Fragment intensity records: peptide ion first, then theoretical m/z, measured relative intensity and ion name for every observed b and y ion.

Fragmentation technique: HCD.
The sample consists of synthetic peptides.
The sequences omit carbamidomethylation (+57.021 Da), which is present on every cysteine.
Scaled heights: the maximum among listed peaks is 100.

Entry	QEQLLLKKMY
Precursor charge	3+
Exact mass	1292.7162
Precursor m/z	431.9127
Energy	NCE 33
|m/z|Relative|ion|
|---:|---:|---:|
|182.081|91|y1|
|258.108|26|b2|
|285.159|4|y4++|
|313.122|24|y2|
|341.701|34|y5++|
|386.167|14|b3|
|398.243|47|y6++|
|441.217|76|y3|
|454.786|30|y7++|
|499.251|8|b4|
|518.815|10|y8++|
|556.828|19|b9++|
|569.312|100|y4|
|583.336|3|y9++|
|682.396|70|y5|
|795.480|20|y6|
|908.564|4|y7|

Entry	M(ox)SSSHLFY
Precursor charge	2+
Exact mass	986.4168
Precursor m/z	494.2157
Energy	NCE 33
|m/z|Relative|ion|
|---:|---:|---:|
|182.081|100|y1|
|235.075|18|b2|
|273.602|18|b5++|
|322.107|1|b3|
|329.150|49|y2|
|330.145|18|b6++|
|409.139|23|b4|
|442.234|2|y3|
|546.198|57|b5|
|579.293|7|y4|
|659.282|35|b6|
|666.325|4|y5|
|753.357|8|y6|
|806.350|7|b7|
|840.389|10|y7|

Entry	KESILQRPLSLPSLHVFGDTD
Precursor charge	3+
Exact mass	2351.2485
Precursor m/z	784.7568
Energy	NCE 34
|m/z|Relative|ion|
|---:|---:|---:|
|134.045|17|y1|
|235.092|58|y2|
|258.145|33|b2|
|345.177|11|b3|
|350.119|8|y3|
|407.141|8|y4|
|428.256|11|b7++|
|458.261|8|b4|
|533.324|8|b9++|
|544.256|8|y10++|
|554.209|56|y5|
|571.345|8|b5|
|576.840|22|b10++|
|633.382|33|b11++|
|653.278|17|y6|
|681.909|11|b12++|
|699.404|8|b6|
|725.425|42|b13++|
|781.967|100|b14++|
|790.337|39|y7|
|850.496|72|b15++|
|900.031|28|b16++|
|948.005|14|y17++|
|973.565|8|b17++|
|1004.547|11|y18++|
|1048.063|42|y19++|
|1059.589|6|b19++|
|1087.505|33|y10|
|1112.584|19|y20++|
|1152.674|6|b10|
|1265.758|14|b11|

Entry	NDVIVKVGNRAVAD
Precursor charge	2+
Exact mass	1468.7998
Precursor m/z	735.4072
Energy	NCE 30
|m/z|Relative|ion|
|---:|---:|---:|
|205.082|1|y2|
|230.077|31|b2|
|329.146|100|b3|
|442.230|47|b4|
|465.262|7|y9++|
|514.796|10|y10++|
|541.298|15|b5|
|548.317|4|b10++|
|571.338|11|y11++|
|583.836|3|b11++|
|620.872|25|y12++|
|633.370|13|b12++|
|645.331|5|y6|
|668.888|10|b13++|
|669.393|7|b6|
|678.386|7|y13++|
|702.353|42|y7|
|768.461|12|b7|
|801.421|49|y8|
|825.483|2|b8|
|929.516|50|y9|
|1028.585|46|y10|
|1141.669|27|y11|

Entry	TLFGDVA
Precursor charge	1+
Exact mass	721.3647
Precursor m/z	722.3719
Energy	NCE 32
|m/z|Relative|ion|
|---:|---:|---:|
|189.123|10|y2|
|215.139|100|b2|
|304.150|2|y3|
|361.172|2|y4|
|362.207|15|b3|
|508.240|13|y5|
|534.256|34|b5|
|633.324|7|b6|

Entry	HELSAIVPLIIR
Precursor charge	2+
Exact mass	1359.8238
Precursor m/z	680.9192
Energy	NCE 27
|m/z|Relative|ion|
|---:|---:|---:|
|175.119|3|y1|
|267.109|82|b2|
|288.203|2|y2|
|380.193|22|b3|
|467.225|7|b4|
|538.262|11|b5|
|611.424|24|y5|
|651.346|15|b6|
|710.492|23|y6|
|750.414|14|b7|
|823.576|26|y7|
|894.614|18|y8|
|960.551|2|b9|
|981.646|54|y9|
|1094.730|100|y10|
|1223.772|30|y11|

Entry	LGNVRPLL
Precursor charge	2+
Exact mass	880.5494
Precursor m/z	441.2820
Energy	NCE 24
|m/z|Relative|ion|
|---:|---:|---:|
|132.102|37|y1|
|171.113|27|b2|
|245.186|28|y2|
|285.156|15|b3|
|319.193|5|b6++|
|342.239|100|y3|
|356.229|16|y6++|
|375.735|16|b7++|
|384.224|5|b4|
|498.340|33|y4|
|540.325|17|b5|
|597.408|24|y5|
|711.451|59|y6|
|750.462|14|b7|
|768.473|97|y7|

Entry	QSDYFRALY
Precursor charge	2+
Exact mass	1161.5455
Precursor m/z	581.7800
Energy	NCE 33
|m/z|Relative|ion|
|---:|---:|---:|
|182.081|61|y1|
|216.098|12|b2|
|295.165|12|y2|
|331.125|6|b3|
|416.721|2|y6++|
|434.701|5|b7++|
|491.243|23|b8++|
|522.303|37|y4|
|669.372|100|y5|
|797.358|3|b6|
|832.435|60|y6|
|868.395|7|b7|
|947.462|74|y7|
|981.479|5|b8|
|1034.494|42|y8|

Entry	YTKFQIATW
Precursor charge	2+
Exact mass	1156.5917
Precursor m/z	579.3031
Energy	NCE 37
|m/z|Relative|ion|
|---:|---:|---:|
|205.097|100|y1|
|265.118|10|b2|
|306.145|65|y2|
|334.674|3|b5++|
|393.213|6|b3|
|540.282|13|b4|
|668.340|20|b5|
|781.424|7|b6|
|852.461|3|b7|
|893.488|3|y7|

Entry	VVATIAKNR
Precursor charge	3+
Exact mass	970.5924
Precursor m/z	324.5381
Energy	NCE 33
|m/z|Relative|ion|
|---:|---:|---:|
|175.119|35|y1|
|199.144|4|b2|
|244.651|5|y4++|
|289.162|10|y2|
|301.193|8|y5++|
|351.716|10|y6++|
|387.235|5|y7++|
|417.257|24|y3|
|488.294|100|y4|
|601.378|40|y5|
|702.426|26|y6|
|773.463|12|y7|

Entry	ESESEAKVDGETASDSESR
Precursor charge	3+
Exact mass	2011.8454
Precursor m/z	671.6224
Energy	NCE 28
|m/z|Relative|ion|
|---:|---:|---:|
|175.119|2|y1|
|217.082|12|b2|
|262.151|10|y2|
|340.646|3|y6++|
|346.124|4|b3|
|376.164|4|y7++|
|391.194|3|y3|
|426.688|12|y8++|
|478.226|24|y4|
|562.199|2|b5|
|581.249|3|b11++|
|593.253|32|y5|
|631.773|5|b12++|
|633.236|2|b6|
|667.291|1|b13++|
|680.285|100|y6|
|690.815|6|y13++|
|726.334|19|y14++|
|751.322|47|y7|
|790.855|9|y15++|
|834.371|32|y16++|
|852.369|25|y8|
|860.400|2|b8|
|876.358|2|b17++|
|898.893|19|y17++|
|942.409|6|y18++|
|975.427|3|b9|
|981.412|2|y9|
|1032.448|1|b10|
|1038.433|6|y10|
|1153.460|6|y11|
|1161.491|5|b11|
|1252.529|3|y12|